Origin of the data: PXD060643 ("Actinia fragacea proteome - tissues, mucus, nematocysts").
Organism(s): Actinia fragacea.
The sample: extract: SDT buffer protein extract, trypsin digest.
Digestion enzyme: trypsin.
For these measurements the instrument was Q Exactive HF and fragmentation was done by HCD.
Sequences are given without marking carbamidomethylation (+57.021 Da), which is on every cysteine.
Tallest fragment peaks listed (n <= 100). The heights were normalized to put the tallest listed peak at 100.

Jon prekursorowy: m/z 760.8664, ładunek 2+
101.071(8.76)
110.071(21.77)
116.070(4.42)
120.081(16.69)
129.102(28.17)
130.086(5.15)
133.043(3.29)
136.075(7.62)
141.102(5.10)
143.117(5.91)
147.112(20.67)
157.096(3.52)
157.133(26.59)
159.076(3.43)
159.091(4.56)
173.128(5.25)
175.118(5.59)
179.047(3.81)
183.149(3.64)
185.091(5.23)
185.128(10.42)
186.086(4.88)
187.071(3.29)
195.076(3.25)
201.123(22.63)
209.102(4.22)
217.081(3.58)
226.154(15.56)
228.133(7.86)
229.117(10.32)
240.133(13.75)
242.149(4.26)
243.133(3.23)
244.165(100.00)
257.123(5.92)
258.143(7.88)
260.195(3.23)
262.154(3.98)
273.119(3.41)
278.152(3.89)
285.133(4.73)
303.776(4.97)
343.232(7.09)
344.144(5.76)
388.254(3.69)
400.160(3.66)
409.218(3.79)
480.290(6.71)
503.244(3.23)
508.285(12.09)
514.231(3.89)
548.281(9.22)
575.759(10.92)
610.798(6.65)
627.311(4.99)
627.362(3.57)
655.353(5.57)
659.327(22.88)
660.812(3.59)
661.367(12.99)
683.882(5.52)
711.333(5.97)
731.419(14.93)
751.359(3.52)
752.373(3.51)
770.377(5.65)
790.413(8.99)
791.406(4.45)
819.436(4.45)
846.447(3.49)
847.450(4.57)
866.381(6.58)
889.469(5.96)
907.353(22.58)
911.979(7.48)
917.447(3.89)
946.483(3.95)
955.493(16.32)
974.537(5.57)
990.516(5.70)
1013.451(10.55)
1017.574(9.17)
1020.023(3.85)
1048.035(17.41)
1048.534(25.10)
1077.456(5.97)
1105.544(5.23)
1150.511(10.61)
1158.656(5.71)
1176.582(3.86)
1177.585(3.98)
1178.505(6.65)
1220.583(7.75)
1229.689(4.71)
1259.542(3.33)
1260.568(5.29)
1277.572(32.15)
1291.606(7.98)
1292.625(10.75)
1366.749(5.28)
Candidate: VTGIHFDFTSGDPK - 0.90
Mods: none
Monoisotopic mass: 1519.7307 Da
Bond coverage: 11 of 13
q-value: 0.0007
From protein: Plasminogen activator inhibitor 1 RNA-binding protein-like isoform X1 (LOC116301688, A0A6P8IIE3)
Observed mass: 1519.718 Da
Residues whose order the peaks leave open: S10-D12
Marked peaks: 147.112 [y1] | 244.165 [y2] | 503.244 [y5] | 751.359 [y7] | 866.381 [y8] | 1013.451 [y9] | 1150.511 [y10] | 575.759 [y10++] | 660.812 [y12++] | 711.333 [y13++] | 201.123 [b2] | 258.143 [b3] | 508.285 [b5] | 655.353 [b6] | 770.377 [b7] | 917.447 [b8] | 1277.572 [b12] | 129.102 [y1-H2O] | 130.086 [y1-NH3] | 226.154 [y2-H2O] | 240.133 [b3-H2O] | 173.128 [a2] | 480.290 [a5] | 627.362 [a6] | 400.160 [internal-HFD] | 409.218 [internal-TGIH] | 110.071 [immonium H] | 120.081 [immonium F]